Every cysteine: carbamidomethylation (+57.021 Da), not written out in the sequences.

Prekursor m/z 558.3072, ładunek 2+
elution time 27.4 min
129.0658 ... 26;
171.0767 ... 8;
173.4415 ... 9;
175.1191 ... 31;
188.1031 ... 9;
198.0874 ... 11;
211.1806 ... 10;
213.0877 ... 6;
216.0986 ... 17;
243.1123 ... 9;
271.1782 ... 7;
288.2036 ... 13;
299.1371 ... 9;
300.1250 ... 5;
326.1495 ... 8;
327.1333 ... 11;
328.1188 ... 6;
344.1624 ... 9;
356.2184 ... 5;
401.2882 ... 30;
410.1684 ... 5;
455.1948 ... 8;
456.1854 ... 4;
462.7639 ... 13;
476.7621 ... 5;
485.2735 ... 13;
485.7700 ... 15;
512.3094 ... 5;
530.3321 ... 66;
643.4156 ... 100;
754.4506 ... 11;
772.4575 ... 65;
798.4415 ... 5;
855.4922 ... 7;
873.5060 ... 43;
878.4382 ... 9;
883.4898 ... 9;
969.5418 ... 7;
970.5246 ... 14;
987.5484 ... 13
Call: GANTEIELIR (almost certain)
Mods: none; Monoisotopic mass: 1114.5982 Da; Explained intensity: 81%; Bonds covered: 8 of 9; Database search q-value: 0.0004; Neutral mass: 1114.600 Da; Stretches of unproven order: G1-A2
Labelled peaks:
129.0658 ... 26 = b(2);
171.0767 ... 8 = unknown;
173.4415 ... 9 = unknown;
175.1191 ... 31 = y(1);
188.1031 ... 9 = internal-NT-CO;
198.0874 ... 11 = internal-NT-H2O;
211.1806 ... 10 = unknown;
213.0877 ... 6 = unknown;
216.0986 ... 17 = internal-NT;
243.1123 ... 9 = b(3);
271.1782 ... 7 = y(2)-NH3;
288.2036 ... 13 = y(2);
299.1371 ... 9 = unknown;
300.1250 ... 5 = unknown;
326.1495 ... 8 = b(4)-H2O;
327.1333 ... 11 = b(4)-NH3;
328.1188 ... 6 = unknown;
344.1624 ... 9 = unknown;
356.2184 ... 5 = internal-IEL;
401.2882 ... 30 = y(3);
410.1684 ... 5 = unknown;
455.1948 ... 8 = unknown;
456.1854 ... 4 = unknown;
462.7639 ... 13 = unknown;
476.7621 ... 5 = unknown;
485.2735 ... 13 = y(8)-H2O^2;
485.7700 ... 15 = y(8)-NH3^2;
512.3094 ... 5 = unknown;
530.3321 ... 66 = y(4);
643.4156 ... 100 = y(5);
754.4506 ... 11 = y(6)-H2O;
772.4575 ... 65 = y(6);
798.4415 ... 5 = unknown;
855.4922 ... 7 = y(7)-H2O;
873.5060 ... 43 = y(7);
878.4382 ... 9 = unknown;
883.4898 ... 9 = unknown;
969.5418 ... 7 = y(8)-H2O;
970.5246 ... 14 = y(8)-NH3;
987.5484 ... 13 = y(8)

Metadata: Sample species: Fusobacterium nucleatum subsp. nucleatum ATCC 23726. Cleaved with trypsin. Fragmentation by HCD; spectra measured on Orbitrap Fusion.